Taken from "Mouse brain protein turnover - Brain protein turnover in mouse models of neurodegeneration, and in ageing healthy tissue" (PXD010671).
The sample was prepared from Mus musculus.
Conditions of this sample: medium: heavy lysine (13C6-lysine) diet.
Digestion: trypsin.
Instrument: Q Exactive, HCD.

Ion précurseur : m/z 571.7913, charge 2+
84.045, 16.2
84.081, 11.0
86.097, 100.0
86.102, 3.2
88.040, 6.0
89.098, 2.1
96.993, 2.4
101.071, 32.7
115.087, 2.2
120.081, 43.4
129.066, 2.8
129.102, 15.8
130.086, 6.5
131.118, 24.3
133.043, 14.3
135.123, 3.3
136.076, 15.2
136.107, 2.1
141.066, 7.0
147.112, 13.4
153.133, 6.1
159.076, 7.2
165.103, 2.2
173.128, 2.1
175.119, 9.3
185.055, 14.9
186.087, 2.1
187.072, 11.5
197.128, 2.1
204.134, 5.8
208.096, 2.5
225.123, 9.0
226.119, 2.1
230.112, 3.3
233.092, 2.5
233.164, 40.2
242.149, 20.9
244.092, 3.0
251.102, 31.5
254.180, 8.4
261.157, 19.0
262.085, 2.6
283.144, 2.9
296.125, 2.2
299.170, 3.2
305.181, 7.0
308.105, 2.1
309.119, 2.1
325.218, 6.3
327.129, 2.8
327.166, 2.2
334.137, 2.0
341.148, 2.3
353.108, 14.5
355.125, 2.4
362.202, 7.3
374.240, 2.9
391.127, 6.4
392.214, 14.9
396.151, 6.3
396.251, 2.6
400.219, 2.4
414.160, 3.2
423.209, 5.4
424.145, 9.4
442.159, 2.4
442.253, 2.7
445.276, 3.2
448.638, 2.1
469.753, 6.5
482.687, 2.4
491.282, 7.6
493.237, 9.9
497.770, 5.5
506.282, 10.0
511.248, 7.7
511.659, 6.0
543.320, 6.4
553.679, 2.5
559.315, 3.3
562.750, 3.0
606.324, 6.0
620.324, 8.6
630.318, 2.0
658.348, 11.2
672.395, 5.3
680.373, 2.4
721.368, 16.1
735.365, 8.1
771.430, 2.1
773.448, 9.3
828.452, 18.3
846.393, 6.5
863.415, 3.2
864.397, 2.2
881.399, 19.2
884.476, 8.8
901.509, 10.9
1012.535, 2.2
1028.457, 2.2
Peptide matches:
  ADQGLDFAATK[+6.0201] (confidence 99%)
Chemical formula: C43[13C]6H77N13O18
Monoisotopic mass: 1141.5711 Da
Precursor mass error: -2.7 ppm
Backbone bonds with an ion: 9 of 10
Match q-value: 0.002
Source protein: Microtubule-associated protein 2 (Map2, P20357)
Residues: 1036-1046
Protein's organism: Mus musculus
Annotated peaks: y1 at 153.133, y2 at 254.180, y3 at 325.218, y4 at 396.251, y5 at 543.320, y6 at 658.348, y7 at 771.430, y8 at 828.452, b2 at 187.072, y1-H2O at 135.123, y1-NH3 at 136.107, y9-H2O^2+ at 469.753, b4-NH3 at 355.125, a2 at 159.076, internal-QGL at 299.170, internal-DFA at 334.137, imm(Q-NH3) at 84.045, imm(L/I) at 86.097, imm(D) at 88.040, imm(Q) at 101.071, imm(F) at 120.081